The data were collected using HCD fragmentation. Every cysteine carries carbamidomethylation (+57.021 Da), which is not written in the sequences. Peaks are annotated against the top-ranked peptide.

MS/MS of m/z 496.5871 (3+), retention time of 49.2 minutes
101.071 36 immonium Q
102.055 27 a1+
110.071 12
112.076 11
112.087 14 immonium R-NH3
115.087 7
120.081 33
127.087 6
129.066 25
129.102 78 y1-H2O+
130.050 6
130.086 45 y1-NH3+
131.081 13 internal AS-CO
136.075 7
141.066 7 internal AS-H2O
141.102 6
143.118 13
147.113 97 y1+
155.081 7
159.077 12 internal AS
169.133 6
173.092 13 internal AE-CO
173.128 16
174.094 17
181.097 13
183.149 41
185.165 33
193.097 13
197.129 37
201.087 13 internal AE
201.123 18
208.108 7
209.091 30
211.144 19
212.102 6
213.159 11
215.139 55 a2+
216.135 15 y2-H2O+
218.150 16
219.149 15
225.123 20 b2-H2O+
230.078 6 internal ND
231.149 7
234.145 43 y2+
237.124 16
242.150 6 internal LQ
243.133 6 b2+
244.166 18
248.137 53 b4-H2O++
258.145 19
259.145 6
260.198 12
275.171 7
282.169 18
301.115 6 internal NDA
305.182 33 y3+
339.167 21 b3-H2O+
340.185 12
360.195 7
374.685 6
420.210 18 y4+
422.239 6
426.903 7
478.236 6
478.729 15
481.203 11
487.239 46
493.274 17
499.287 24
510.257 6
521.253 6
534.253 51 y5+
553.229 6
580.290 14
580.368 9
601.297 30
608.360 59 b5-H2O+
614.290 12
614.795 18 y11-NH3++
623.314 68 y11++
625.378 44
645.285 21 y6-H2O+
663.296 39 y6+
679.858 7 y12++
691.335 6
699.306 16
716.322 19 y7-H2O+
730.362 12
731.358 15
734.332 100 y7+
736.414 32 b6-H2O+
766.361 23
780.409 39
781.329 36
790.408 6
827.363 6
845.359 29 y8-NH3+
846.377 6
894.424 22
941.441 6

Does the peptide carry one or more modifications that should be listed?
No, there is none to report.

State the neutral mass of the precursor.
First m/z − 1.00728, then × 3: 1486.739 Da.

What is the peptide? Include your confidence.
1) ELNRLQAENDASK 99%

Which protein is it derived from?
Kinesin-1 heavy chain (KIF5B, P33176), residues 473 to 485.